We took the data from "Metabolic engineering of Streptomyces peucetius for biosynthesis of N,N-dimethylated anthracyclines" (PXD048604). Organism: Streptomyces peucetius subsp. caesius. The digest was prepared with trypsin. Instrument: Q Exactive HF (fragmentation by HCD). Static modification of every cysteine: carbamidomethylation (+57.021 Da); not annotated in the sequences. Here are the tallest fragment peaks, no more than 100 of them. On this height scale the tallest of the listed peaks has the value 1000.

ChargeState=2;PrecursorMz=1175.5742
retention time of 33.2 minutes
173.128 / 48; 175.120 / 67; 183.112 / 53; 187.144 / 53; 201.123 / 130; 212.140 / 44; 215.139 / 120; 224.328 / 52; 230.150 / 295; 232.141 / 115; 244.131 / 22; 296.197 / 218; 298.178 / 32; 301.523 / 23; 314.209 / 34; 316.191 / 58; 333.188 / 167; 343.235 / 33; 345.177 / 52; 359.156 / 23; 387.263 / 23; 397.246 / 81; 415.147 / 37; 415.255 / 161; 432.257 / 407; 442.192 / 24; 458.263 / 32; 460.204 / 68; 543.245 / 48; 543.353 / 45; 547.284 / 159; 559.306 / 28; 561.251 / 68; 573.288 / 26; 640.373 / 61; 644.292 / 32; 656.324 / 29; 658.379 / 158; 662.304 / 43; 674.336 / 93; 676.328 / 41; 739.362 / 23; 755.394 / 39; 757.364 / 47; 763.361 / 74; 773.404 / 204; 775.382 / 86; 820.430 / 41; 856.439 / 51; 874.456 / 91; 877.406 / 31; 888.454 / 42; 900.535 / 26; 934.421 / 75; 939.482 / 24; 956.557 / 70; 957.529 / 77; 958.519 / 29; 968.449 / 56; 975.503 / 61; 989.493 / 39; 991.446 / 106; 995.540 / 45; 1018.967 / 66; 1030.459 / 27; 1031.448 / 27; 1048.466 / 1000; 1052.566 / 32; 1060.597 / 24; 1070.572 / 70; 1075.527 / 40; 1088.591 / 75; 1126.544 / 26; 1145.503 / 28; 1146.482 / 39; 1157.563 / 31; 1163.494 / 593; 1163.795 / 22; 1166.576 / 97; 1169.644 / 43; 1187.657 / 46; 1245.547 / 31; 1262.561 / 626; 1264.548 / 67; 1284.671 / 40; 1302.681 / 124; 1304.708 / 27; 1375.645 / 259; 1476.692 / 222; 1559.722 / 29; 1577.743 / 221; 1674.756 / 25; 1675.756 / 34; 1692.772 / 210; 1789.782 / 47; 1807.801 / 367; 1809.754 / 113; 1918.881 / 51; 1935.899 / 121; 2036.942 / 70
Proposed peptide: VTITKDDTTIVDGGGNSEDVTGR
Assignment confidence: almost certain
Mods: none | Molecular formula: C95H160N28O41 | Theoretical neutral mass: 2349.1296 Da | Explained intensity: 85% | Cleavages seen: 21 of 22 | Observed mass: 2349.134 Da
Annotated peaks: y1 +R 175.12, y2 +G 232.14, y3 +T 333.19, y4 +V 432.26, y5 +D 547.28, y6 +E 676.33, y7 +S 763.36, y8 +N 877.41, y9 +G 934.42, y10 +G 991.45, y11 +G 1048.47, y12 +D 1163.49, y13 +V 1262.56, y14 +I 1375.65, y15 +T 1476.69, y16 +T 1577.74, y17 +D 1692.77, y18 +D 1807.80, y19 +K 1935.90, y19(2+) 968.45, y20 +T 2036.94, y20(2+) 1018.97, y21(2+) +I 1075.53, b2 +VT 201.12, b3 +I 314.21, b4 +T 415.26, b5 +K 543.35, b6 +D 658.38, b7 +D 773.40, b8 +T 874.46, b9 +T 975.50, b10 +I 1088.59, b11 +V 1187.66, b12 +D 1302.68, b19 1918.88, y11-H2O 1030.46, y11-NH3 1031.45, y12-NH3 1146.48, y13-NH3 1245.55, y16-H2O 1559.72, y17-H2O 1674.76, y17-NH3 1675.76, y18-H2O 1789.78, b2-H2O 183.11, b3-H2O 296.20, b4-H2O 397.25, b6-H2O 640.37, b7-H2O 755.39, b8-H2O 856.44, b10-H2O 1070.57, b11-H2O 1169.64, b12-H2O 1284.67, a2 173.13, a4 387.26, a10 1060.60, p-H2O(2+) 1166.58, int(TI-CO) 187.14, int(TK-H2O) 212.14, int(TI) 215.14, int(TK) 230.15, int(KD) 244.13, int(ITK) 343.24, int(TKD) 345.18, int(KDD) 359.16, int(ITKD) 458.26, int(TKDD) 460.20